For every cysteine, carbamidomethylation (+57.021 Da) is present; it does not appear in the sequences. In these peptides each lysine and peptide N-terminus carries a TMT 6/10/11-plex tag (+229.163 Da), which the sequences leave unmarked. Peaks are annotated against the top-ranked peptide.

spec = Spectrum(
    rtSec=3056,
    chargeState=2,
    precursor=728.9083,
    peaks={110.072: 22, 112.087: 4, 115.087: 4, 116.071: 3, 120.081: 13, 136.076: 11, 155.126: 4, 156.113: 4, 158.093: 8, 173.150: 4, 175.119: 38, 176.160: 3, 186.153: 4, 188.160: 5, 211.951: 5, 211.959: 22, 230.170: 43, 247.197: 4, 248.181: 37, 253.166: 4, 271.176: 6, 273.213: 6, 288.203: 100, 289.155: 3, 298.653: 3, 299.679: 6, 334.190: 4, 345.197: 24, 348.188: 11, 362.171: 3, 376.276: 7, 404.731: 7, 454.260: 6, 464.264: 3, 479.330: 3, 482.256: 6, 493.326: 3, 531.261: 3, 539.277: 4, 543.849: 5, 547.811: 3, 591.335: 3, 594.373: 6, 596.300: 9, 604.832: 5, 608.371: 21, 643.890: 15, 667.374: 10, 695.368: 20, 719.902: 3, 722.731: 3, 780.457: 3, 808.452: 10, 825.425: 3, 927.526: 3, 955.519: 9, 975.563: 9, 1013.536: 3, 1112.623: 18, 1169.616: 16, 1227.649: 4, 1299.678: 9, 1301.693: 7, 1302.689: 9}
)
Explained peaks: 175.119 is y1 | 288.203 is y2 | 975.563 is y9 | 1112.623 is y10 | 345.197 is b1 | 482.256 is b2 | 539.277 is b3 | 596.300 is b4 | 695.368 is b5 | 348.188 is b5++ | 808.452 is b6 | 404.731 is b6++ | 955.519 is b7 | 1169.616 is b9 | 158.093 is y1-NH3 | 271.176 is y2-NH3 | 547.811 is y10-H2O++ | 454.260 is a2 | 667.374 is a5 | 780.457 is a6 | 927.526 is a7 | 719.902 is precursor-H2O++ | 362.171 is int(FVD) | 110.072 is H immonium | 112.087 is R-NH3 immonium | 120.081 is F immonium | 230.170 is tag ion
Potential peptides:
1) DHGGVIFVDLR (prob. 99%)
Chemical formula: C63[13C]4H106N17[15N]O18
Monoisotopic mass: 1455.8037 Da
Error: -1.1 ppm
Explained intensity: 63%
Bonds covered: 9 of 10

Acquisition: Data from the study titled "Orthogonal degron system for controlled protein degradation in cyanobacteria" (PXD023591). Sample origin: Synechococcus elongatus PCC 7942 = FACHB-805. Experimental condition: strain: PCC 7942; method: TMT labelling, nanoLC-MS/MS Q Exactive HF-X, HCD DDA; mixed conditions: uninduced, 2 h induced, 4 h induced degron system (3 replicates each). Digestion enzyme: trypsin.